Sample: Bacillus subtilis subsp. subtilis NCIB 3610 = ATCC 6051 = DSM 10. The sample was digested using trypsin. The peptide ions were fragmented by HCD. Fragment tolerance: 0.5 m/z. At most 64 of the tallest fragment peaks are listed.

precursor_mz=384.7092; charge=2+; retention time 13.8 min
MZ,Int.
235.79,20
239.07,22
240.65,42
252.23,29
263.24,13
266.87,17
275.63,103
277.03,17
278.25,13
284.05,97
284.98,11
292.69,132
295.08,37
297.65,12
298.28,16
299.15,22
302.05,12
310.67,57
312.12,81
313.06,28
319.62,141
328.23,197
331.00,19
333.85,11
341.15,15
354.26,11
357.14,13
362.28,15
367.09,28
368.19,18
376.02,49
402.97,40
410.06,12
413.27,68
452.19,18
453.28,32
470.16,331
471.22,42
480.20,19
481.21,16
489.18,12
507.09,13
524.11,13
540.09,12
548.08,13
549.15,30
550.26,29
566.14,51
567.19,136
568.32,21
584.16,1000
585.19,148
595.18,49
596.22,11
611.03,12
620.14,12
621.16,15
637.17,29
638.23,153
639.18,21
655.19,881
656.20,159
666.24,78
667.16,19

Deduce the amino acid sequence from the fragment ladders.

Precursor m/z = 384.7092, charge = 2+, neutral mass = 767.404 Da.

y series, reading in from the C-terminus, initial value water plus a proton (19.018):
y2 312.12: +293.10 = maybe H + R; order not shown
y3 413.27: +101.15 = T
y4 470.16: +56.89 = G
y5 584.16: +114.00 = N
y6 655.19: +71.03 = A
From the final y ion to the whole peptide (MH+): 113.22 = L/I

Result: LANGT[293.10], incomplete where a mass is shown. Mass does not tell L from I, so L stands for either.

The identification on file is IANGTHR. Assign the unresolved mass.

HR accounts for the 293.10 gap (calc. 293.160).
Calculated mass 767.404 Da; observed 767.404 Da.

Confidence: 99%
What each peak is:
m/z 584.16: y5
m/z 655.19: y6
m/z 470.16: y4
m/z 328.23: y6 2+
m/z 656.20: y6 iso1
m/z 638.23: y6-NH3
m/z 585.19: y5 iso1
m/z 567.19: y5-NH3
m/z 292.69: y5 2+
m/z 312.12: y2
m/z 413.27: y3
m/z 471.22: y4 iso1
m/z 295.08: y2-NH3
m/z 637.17: y6-H2O
m/z 299.15: b3
m/z 568.32: y5-NH3 iso1
m/z 639.18: y6-NH3 iso1